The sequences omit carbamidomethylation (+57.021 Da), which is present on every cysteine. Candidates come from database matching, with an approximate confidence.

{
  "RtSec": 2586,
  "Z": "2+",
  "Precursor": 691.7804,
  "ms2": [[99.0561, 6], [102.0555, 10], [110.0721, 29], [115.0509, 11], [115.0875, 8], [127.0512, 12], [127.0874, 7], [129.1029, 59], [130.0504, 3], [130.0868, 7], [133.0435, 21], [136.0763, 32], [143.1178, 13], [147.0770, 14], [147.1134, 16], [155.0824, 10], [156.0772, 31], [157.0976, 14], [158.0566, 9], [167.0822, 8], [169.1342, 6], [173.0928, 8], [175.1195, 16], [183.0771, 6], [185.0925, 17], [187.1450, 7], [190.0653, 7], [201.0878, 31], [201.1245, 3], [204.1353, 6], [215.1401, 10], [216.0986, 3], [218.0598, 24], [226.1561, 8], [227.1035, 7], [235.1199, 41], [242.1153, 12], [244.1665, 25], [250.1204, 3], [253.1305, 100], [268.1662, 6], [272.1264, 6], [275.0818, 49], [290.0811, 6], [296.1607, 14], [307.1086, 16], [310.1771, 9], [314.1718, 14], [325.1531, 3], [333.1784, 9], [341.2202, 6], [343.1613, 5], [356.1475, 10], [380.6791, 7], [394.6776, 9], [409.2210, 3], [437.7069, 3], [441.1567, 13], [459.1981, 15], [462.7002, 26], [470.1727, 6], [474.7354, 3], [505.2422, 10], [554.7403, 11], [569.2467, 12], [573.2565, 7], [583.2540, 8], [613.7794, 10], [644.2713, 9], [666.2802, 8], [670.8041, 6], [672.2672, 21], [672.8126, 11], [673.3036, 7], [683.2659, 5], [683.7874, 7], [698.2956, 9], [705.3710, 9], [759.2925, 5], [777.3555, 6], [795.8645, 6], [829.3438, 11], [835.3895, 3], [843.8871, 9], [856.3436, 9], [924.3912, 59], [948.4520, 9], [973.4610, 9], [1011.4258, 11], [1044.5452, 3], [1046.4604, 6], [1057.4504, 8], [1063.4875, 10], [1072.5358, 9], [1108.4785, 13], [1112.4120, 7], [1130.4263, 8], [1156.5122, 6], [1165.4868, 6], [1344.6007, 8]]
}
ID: CGGPSPEECGVPH, firm
Mods: only the fixed ones | Molecular formula: C55H83N17O21S2 | Calculated monoisotopic mass: 1381.5391 Da | Explained intensity: 43% | Backbone bonds with an ion: 9 of 12 | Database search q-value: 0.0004 | Protein: Tetraspanin (NEMVEDRAFT_v1g106390, A7S6C1) | Protein's organism: Nematostella vectensis | Measured neutral mass: 1381.546 Da | Termini: one end was not made by the enzyme
Explained peaks:
102.06 → imm. E
110.07 → imm. H
133.04 → a1
156.08 → y1
190.07 → a2
218.06 → b2
235.12 → y2-H2O
242.12 → int(GPS)
253.13 → y2
275.08 → b3
356.15 → int(PEE)
409.22 → y4
441.16 → b5-H2O
462.70 → y8²⁺
554.74 → y10²⁺
569.25 → y5
583.25 → y11²⁺
672.27 → int(PEECGV)
683.27 → parent-NH3²⁺
698.30 → y6
924.39 → y8
1011.43 → y9
1108.48 → y10
1112.41 → b11-H2O
1130.43 → b11
1165.49 → y11

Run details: Species of origin: Nematostella vectensis. The study asks how abiotic stress affects venom (toxin) production in the sea anemone Nematostella vectensis from populations along a latitudinal cline. For proteomics, female polyps from a Massachusetts and a North Carolina population were exposed to a combined stress (heat, salinity, UV) or kept at control conditions, and their proteomes were compared by label-free quantification, with control and stress samples run in pairs and technical triplicates. Experimental condition: material: whole polyps (3 females pooled); strain: North Carolina population; treatment: control (20 °C, normal conditions). Digestion protease: trypsin. Data were collected with HCD fragmentation on Q Exactive.